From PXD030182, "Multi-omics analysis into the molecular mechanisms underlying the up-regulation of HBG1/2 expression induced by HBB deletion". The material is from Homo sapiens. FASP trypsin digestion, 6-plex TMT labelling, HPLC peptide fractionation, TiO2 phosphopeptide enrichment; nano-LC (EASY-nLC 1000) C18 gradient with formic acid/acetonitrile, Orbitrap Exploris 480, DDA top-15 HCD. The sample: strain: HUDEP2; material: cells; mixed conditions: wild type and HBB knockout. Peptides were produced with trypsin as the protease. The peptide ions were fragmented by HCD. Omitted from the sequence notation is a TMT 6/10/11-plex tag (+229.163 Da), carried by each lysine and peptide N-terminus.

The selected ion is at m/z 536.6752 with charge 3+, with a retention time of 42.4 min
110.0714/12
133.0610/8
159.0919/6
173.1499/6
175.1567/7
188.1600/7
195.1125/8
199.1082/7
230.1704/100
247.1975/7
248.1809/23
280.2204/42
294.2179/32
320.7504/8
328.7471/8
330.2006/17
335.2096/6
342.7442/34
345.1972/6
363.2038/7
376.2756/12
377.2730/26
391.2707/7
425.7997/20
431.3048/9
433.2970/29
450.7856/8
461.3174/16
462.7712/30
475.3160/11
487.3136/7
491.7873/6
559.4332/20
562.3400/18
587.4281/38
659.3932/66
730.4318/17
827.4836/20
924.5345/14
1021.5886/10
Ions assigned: 195.1125 int PP, 230.1704 whole tag, 294.2179 b(1)++, 330.2006 y(4)++, 342.7442 b(2)++, 363.2038 int PPPA, 376.2756 y(1)+, 391.2707 b(3)++, 433.2970 y(2)+, 462.7712 y(7)++, 475.3160 b(5)++, 559.4332 a(1)+, 562.3400 y(3)+, 587.4281 b(1)+, 659.3932 y(4)+, 730.4318 y(5)+, 827.4836 y(6)+, 924.5345 y(7)+, 1021.5886 y(8)+
Possible peptides:
#1 KPPPAPEGK: confident, 99%
Molecular formula: C66[13C]12H129N14[15N]3O18 | Theoretical neutral mass: 1607.0015 Da | Share of listed intensity explained: 67% | Cleavages seen: 8 of 8 | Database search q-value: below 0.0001 | Protein match: La-related protein 1 (LARP1, Q6PKG0) | Residues: 28-36 | Species: Homo sapiens | Observed mass: 1607.004 Da | Order not shown by the fragments: none